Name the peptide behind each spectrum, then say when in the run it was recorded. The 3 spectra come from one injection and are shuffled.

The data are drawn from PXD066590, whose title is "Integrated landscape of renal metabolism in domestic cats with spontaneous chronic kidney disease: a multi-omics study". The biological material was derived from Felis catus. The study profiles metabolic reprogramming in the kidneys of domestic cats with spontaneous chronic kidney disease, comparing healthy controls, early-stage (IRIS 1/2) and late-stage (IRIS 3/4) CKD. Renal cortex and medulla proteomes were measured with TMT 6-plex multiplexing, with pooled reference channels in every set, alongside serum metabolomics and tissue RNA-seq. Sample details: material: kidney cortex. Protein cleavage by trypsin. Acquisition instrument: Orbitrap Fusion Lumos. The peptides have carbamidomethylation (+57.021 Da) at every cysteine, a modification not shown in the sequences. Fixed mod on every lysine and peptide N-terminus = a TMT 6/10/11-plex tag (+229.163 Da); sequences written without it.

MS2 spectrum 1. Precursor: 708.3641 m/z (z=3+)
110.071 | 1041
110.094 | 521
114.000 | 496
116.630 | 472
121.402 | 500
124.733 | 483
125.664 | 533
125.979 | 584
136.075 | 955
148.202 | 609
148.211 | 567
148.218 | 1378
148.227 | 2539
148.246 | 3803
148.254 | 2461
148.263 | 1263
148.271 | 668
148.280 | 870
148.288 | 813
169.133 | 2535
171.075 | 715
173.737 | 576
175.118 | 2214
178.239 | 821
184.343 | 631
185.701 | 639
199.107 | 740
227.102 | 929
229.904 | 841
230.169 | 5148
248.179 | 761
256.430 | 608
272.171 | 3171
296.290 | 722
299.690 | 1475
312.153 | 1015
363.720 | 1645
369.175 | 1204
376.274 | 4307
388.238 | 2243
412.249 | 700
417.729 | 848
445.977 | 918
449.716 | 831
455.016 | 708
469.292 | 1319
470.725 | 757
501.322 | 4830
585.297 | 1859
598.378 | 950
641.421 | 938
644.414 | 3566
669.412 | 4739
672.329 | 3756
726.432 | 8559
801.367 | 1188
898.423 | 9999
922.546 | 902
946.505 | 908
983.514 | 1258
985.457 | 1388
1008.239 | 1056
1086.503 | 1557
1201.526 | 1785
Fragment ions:
m/z 175.118: y1
m/z 199.107: int PE-28
m/z 227.102: int PE
m/z 230.169: cleaved tag
m/z 272.171: y2
m/z 312.153: int PVD
m/z 369.175: int GPVD
m/z 388.238: b2
m/z 449.716: y8^2
m/z 501.322: b3
m/z 585.297: y5
m/z 598.378: b4
m/z 669.412: b5
m/z 672.329: y6
m/z 726.432: b6
m/z 801.367: y7
m/z 898.423: y8
m/z 922.546: b8
m/z 985.457: y9
m/z 1086.503: y10
m/z 1201.526: y11
ID: ASLPAGPVDTSPESPSEPR
Conf.: 99%
Recorded at 68.7 min

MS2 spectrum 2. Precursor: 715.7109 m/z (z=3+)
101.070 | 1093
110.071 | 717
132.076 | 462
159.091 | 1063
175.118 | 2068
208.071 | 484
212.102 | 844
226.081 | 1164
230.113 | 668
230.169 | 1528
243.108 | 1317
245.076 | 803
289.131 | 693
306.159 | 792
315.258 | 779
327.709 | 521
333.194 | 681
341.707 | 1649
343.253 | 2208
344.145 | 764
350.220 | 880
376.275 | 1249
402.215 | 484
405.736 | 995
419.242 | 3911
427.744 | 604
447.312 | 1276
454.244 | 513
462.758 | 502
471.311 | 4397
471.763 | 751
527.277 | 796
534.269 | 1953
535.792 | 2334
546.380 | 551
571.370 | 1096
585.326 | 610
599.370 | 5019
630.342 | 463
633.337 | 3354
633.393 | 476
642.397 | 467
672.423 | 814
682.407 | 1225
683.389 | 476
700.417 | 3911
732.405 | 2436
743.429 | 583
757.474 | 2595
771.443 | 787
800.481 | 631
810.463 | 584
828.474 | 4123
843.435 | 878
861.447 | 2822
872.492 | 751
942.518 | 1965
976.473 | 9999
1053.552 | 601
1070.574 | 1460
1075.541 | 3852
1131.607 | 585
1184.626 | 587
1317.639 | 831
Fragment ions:
m/z 101.070: imm(Q)
m/z 175.118: y1
m/z 212.102: int QT-18
m/z 230.113: int QT
m/z 230.169: cleaved tag
m/z 243.108: int QN
m/z 245.076: int DE
m/z 289.131: y2-17
m/z 306.159: y2
m/z 315.258: a1
m/z 343.253: b1
m/z 344.145: int VDE
m/z 402.215: y3-17
m/z 419.242: y3
m/z 471.311: b2
m/z 534.269: y4
m/z 571.370: a3
m/z 599.370: b3
m/z 633.337: y5
m/z 672.423: a4
m/z 682.407: b4-18
m/z 683.389: b4-17
m/z 700.417: b4
m/z 732.405: y6
m/z 800.481: a5
m/z 810.463: b5-18
m/z 828.474: b5
m/z 843.435: y7-18
m/z 861.447: y7
m/z 942.518: b6
m/z 976.473: y8
m/z 1053.552: b7-17
m/z 1070.574: b7
m/z 1075.541: y9
m/z 1317.639: y11
ID: LQQTQNQVDEVVDIMR
Conf.: 99%
Probable second peptide in the scan: LIDAETTASAWPNVAK (3+, m/z 715.74): y1 376.275, y2 447.312, y3 546.380, b4 642.397, y5 757.474, b5 771.443, b6 872.492, b9 1131.607
Recorded at 133.8 min

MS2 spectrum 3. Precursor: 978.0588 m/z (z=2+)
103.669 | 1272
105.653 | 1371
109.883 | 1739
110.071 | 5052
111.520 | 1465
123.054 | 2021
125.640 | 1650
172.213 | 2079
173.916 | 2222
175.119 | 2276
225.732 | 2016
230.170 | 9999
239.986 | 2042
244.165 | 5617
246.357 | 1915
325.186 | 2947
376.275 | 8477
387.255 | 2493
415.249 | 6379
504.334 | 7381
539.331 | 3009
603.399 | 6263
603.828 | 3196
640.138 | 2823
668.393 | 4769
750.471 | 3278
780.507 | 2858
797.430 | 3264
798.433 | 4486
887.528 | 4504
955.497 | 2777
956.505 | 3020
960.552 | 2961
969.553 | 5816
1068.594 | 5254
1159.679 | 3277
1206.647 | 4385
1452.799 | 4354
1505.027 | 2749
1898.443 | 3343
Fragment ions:
m/z 110.071: imm(H)
m/z 230.170: cleaved tag
m/z 376.275: y1
m/z 387.255: a2
m/z 415.249: b2
m/z 504.334: y2
m/z 603.399: y3
m/z 668.393: b5
m/z 750.471: y4
m/z 797.430: b6
m/z 887.528: y5
m/z 955.497: b8
m/z 956.505: b8+i
m/z 969.553: prec-17^2
m/z 1068.594: b9
ID: GQGPVEGTIHFVQK
Conf.: 99%
Recorded at 66.5 min